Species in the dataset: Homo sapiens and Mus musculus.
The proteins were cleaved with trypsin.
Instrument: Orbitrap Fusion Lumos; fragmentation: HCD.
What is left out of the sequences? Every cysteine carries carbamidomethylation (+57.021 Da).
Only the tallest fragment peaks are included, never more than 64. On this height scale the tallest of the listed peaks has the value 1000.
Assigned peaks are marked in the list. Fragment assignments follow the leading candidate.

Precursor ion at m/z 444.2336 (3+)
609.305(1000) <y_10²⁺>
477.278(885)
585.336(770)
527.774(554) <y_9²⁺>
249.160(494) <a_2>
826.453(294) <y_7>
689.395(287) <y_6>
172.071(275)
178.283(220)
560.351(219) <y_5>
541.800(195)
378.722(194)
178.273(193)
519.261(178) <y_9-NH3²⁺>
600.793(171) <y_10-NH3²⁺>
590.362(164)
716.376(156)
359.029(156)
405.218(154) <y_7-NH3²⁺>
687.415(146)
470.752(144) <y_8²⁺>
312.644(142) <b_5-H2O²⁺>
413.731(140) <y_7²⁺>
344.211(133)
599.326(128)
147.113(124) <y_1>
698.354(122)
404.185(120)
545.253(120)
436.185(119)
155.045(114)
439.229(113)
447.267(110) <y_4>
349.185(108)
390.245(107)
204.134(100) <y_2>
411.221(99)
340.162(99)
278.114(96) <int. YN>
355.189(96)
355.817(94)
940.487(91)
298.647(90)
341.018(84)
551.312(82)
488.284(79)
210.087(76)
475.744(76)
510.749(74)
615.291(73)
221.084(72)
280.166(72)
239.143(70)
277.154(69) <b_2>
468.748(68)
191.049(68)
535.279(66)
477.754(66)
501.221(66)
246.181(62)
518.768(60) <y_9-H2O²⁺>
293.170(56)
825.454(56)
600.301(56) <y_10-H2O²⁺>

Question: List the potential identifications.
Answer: LYNNHEIRSGK
Assignment confidence: 0.99
Other candidates: none

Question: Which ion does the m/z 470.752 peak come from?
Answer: The ion observed at m/z 470.752 is y_8²⁺. It represents the last 8 residues (NHEIRSGK), charge 2+.

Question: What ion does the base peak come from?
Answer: m/z 609.305 represents y_10²⁺, namely the last 10 residues (YNNHEIRSGK), charge 2+.